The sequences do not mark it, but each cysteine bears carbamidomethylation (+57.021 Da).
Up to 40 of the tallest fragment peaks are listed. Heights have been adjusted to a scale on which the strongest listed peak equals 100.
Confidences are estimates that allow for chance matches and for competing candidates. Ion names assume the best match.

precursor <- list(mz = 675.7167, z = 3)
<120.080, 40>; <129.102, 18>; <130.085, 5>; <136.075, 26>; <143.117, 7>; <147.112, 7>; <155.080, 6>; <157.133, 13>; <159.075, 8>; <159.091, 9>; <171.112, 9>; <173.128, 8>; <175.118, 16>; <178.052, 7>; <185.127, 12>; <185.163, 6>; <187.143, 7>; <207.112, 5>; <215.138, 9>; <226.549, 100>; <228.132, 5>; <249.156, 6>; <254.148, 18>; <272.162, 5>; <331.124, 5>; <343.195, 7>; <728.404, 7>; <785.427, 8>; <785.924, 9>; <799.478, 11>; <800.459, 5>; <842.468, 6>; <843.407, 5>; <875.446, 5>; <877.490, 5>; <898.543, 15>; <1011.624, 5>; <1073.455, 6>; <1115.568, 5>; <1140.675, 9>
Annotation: 147.112 (y1 +K); 799.478 (y7); 898.543 (y8 +V); 1011.624 (y9 +I); 1140.675 (y10 +E); 728.404 (y13^2+ +SEV); 785.427 (y14^2+ +N); 877.490 (y16^2+ +AI); 159.075 (b2 +GT); 272.162 (b3 +L); 343.195 (b4 +A); 129.102 (y1-H2O); 130.085 (y1-NH3); 228.132 (y4-H2O^2+); 254.148 (b3-H2O); 331.124 (NSE internal); 785.924 (y14^2+ isotope)
Candidate peptides:
  GTLAINSEVEIVGIRPTQK: high, 99%
Monoisotopic mass: 2024.1266 Da
Error: +0.8 ppm
Matched intensity: 32%
Bonds covered: 10 of 18
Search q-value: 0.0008
Observed mass: 2024.128 Da
Order not shown by the fragments: G1-T2, S7-V9, G13-Q18

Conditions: Conditions of this sample: material: tomb wall material. The sample was digested using trypsin. Instrument: Orbitrap Exploris 480.